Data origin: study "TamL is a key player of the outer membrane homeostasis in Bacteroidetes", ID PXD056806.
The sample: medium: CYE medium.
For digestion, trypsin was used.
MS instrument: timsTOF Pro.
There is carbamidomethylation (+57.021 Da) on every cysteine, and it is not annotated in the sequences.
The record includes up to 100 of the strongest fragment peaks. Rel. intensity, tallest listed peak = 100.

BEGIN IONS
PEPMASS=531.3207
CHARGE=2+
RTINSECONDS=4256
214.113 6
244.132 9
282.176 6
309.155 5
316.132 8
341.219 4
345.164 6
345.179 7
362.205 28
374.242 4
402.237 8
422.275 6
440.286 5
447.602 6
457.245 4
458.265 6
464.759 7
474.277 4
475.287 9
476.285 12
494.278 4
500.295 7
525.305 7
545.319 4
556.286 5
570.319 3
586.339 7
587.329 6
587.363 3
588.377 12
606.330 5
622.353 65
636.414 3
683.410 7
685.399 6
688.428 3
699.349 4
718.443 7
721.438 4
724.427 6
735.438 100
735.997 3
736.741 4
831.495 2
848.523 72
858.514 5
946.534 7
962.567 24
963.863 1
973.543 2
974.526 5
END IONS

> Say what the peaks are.
- 362.205: y3
- 475.287: y4
- 622.353: y5
- 735.438: y6
- 848.523: y7
- 962.567: y8
- 440.286: b4
- 244.132: y2-NH3
- 345.179: y3-NH3
- 458.265: y4-NH3
- 831.495: y7-NH3
- 422.275: b4-H2O
- 683.410: b6-NH3
- 341.219: internal NIL
- 374.242: internal ILF

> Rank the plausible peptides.
VNILFLTNK
Probability correct: 99%

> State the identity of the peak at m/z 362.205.
m/z 362.205 is identified as y3, representing the last 3 residues (TNK), charge 1+.

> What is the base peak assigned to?
Peak at m/z 735.438, assigned y6: the last 6 residues (LFLTNK), charge 1+.

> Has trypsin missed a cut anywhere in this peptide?
Zero.

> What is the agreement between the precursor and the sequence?
The error is -1.2 ppm, given a calculated m/z of 531.3213.